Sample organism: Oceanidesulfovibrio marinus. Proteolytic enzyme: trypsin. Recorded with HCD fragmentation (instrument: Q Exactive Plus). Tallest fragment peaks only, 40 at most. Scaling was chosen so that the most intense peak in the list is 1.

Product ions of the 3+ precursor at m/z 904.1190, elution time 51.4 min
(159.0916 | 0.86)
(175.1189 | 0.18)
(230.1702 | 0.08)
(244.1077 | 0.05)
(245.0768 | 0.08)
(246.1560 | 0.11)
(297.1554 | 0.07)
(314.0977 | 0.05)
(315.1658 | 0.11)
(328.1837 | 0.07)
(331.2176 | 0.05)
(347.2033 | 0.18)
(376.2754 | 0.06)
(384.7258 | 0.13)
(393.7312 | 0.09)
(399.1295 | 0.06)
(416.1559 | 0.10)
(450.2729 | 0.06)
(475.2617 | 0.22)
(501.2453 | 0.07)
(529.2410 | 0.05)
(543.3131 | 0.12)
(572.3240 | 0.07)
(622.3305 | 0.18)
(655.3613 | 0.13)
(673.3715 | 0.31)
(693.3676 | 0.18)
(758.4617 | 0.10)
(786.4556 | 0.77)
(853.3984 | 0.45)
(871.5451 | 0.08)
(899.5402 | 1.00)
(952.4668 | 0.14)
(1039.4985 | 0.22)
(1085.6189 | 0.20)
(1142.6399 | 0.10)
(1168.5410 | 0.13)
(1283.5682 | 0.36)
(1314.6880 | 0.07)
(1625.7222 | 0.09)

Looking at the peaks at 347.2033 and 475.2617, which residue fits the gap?
Subtraction gives 128.0584, which matches the residue mass of glutamine (Q) (128.0586).

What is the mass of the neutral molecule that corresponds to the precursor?
(m/z − 1.00728) × 3 = 2709.335 Da.

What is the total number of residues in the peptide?
It has 23 residues.

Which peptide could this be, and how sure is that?
(tmt)-TGPSTLIWGN(deam)GIDESVC(cam)AFQTAR
Probability: 0.95

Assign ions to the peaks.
[(175.1189, "y1"), (246.1560, "y2"), (347.2033, "y3"), (475.2617, "y4"), (622.3305, "y5"), (693.3676, "y6"), (853.3984, "y7"), (952.4668, "y8"), (1039.4985, "y9"), (1168.5410, "y10"), (1283.5682, "y11"), (1625.7222, "y15"), (331.2176, "b1"), (572.3240, "b4"), (673.3715, "b5"), (786.4556, "b6"), (899.5402, "b7"), (1085.6189, "b8"), (1142.6399, "b9"), (1314.6880, "b11"), (655.3613, "b5-H2O"), (758.4617, "a6"), (871.5451, "a7"), (244.1077, "int(WG)"), (245.0768, "int(DE)"), (416.1559, "int(WGN(deam)G)"), (159.0916, "imm. W"), (230.1702, "whole tag")]

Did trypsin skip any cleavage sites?
Missed cleavages: none.

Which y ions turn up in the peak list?
y1, y2, y3, y4, y5, y6, y7, y8, y9, y10, y11 and y15.

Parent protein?
Dehydrogenase (E8L03_11100, A0ABX6NL14), residues 286 to 308; number of other genes with the same peptide: 1.

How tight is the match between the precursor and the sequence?
Compared with the calculated m/z (904.1163), the error amounts to +3.0 ppm.